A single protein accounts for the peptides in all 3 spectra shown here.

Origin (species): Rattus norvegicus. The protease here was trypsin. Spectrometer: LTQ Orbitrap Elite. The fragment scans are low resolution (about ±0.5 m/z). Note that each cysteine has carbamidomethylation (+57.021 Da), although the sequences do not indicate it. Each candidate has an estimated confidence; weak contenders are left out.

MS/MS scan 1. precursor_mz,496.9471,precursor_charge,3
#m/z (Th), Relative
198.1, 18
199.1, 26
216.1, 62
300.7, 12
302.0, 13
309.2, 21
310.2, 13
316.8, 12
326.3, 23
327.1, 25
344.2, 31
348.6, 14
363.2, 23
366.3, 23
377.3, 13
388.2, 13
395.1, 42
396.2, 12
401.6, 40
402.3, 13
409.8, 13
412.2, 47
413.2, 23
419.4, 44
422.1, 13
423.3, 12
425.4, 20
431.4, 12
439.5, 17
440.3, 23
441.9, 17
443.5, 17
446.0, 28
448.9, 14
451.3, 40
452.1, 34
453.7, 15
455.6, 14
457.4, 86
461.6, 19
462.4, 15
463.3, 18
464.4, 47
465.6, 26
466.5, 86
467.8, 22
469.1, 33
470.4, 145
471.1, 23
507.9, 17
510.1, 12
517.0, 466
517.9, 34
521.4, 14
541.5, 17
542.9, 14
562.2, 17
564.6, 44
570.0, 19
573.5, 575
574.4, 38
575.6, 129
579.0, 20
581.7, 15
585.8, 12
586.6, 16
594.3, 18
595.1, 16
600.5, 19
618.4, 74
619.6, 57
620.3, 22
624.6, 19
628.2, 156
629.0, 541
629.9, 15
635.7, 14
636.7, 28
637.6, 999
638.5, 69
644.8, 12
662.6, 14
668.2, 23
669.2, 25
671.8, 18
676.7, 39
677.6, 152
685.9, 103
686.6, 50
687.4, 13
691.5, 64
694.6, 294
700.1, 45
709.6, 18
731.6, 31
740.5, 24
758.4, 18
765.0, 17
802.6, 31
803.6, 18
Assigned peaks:
618.4,y5
731.6,y6 +L
366.3,y6++
802.6,y7 +A
466.5,y8++ +E
517.0,y9++ +T
573.5,y10++ +L
637.6,y11++ +Q
694.6,y12++ +N
216.1,b2 +TN
628.2,y11-H2O++
457.4,b4 or y8-H2O++
685.9,y12-NH3++ or y12-H2O++
803.6,y7 isotope
Sequence: TNQLTEALETIKK
How sure: 99%

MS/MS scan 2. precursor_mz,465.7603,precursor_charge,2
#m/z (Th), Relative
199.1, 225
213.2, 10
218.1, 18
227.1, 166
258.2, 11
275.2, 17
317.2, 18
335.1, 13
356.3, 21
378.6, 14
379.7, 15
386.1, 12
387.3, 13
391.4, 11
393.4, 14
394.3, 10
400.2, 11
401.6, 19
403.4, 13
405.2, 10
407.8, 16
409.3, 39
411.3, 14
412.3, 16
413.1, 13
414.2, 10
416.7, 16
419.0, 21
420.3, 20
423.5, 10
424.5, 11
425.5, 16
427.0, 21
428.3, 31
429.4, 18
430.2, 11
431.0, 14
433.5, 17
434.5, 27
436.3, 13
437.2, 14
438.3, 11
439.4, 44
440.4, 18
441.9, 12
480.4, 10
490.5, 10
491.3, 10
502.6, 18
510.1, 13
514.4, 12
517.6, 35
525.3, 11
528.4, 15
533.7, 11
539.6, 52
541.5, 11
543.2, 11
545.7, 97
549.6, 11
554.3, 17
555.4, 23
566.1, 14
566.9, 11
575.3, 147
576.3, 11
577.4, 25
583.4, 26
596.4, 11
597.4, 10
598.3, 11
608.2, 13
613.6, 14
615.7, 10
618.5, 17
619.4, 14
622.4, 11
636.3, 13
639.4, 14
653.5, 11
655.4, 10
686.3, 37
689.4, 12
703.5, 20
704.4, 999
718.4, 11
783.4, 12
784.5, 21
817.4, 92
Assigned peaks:
575.3,y5
704.4,y6 +E
817.4,y7 +L
409.3,y7++
227.1,b2 +LL
356.3,b3 +E
784.5,b7
428.3,y4-H2O
686.3,y6-H2O
199.1,a2
576.3,y5 isotope
Sequence: LLEEEVAK
How sure: 99%

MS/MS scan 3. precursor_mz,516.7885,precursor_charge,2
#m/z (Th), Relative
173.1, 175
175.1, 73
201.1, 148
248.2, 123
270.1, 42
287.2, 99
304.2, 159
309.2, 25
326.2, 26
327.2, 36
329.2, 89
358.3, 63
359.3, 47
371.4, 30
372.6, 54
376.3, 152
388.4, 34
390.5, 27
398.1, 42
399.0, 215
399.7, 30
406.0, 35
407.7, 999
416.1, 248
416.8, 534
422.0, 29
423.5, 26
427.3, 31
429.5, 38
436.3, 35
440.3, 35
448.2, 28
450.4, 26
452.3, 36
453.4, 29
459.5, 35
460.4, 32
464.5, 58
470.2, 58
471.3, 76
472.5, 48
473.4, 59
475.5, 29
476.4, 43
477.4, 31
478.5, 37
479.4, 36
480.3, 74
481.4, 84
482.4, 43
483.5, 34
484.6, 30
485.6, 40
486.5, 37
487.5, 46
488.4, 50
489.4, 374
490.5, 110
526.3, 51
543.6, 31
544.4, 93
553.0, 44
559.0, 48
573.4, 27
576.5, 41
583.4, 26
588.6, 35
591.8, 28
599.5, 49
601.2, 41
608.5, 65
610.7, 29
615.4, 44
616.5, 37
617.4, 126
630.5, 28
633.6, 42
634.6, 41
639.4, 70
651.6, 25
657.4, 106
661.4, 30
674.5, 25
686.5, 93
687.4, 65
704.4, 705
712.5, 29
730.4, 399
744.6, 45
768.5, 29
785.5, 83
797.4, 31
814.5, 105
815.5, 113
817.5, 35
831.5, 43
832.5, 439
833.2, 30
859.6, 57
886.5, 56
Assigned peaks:
248.2,y2 +TK
376.3,y3 +Q
489.4,y4 +L
617.4,y5 +Q
704.4,y6 +S
832.5,y7 +Q
416.8,y7++
201.1,b2 +SL
329.2,b3 +Q
544.4,b5 +SQ
657.4,b6 +L
785.5,b7 +Q
886.5,b8 +T
358.3,y3-H2O
471.3,y4-H2O
814.5,y7-H2O
815.5,y7-NH3
526.3,b5-H2O
639.4,b6-H2O
173.1,a2
490.5,y4 isotope
Sequence: SLQSQLQTK
How sure: 99%

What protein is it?
Golgin B1 (Golgb1, G3V6A8).